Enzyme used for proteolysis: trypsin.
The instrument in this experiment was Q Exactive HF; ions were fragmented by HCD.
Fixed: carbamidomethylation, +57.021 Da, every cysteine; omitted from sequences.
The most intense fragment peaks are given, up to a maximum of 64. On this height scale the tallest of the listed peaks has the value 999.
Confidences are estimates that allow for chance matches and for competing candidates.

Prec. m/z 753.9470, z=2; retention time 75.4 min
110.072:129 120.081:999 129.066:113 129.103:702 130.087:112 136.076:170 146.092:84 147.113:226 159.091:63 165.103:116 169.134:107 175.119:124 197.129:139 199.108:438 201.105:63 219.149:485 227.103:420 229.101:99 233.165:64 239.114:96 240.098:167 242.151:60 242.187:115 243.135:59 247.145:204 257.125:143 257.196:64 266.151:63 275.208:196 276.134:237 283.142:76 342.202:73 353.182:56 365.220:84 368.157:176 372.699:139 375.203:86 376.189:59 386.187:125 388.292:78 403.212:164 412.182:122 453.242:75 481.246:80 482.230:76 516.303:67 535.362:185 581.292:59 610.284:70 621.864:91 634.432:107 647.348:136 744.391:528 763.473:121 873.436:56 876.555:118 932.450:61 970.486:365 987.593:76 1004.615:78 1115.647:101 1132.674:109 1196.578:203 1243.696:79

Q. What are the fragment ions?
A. 147.113 [y1 +K], 275.208 [y2 +K], 388.292 [y3 +L], 535.362 [y4 +F], 634.432 [y5 +V], 763.473 [y6 +E], 876.555 [y7 +L], 1004.615 [y8 +Q], 1132.674 [y9 +Q], 247.145 [b2 +VF], 375.203 [b3 +Q], 129.103 [y1-H2O], 130.087 [y1-NH3], 257.196 [y2-H2O], 987.593 [y8-NH3], 1115.647 [y9-NH3], 1243.696 [y10-NH3], 621.864 [y10-H2O++], 219.149 [a2], 342.202 [int. LEV], 376.189 [int. EVF], 120.081 [immonium F]

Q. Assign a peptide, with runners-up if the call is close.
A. VFQQQLEVFLKK (confidence 99%)

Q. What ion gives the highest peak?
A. The ion observed at m/z 120.081 is immonium F. It represents the immonium ion of phenylalanine.

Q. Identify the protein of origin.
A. Betaine--homocysteine S-methyltransferase 1 (BHMT, A0ABI7YFE4), residues 140 to 151.

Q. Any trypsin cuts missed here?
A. Number missed: 1, directly after K11.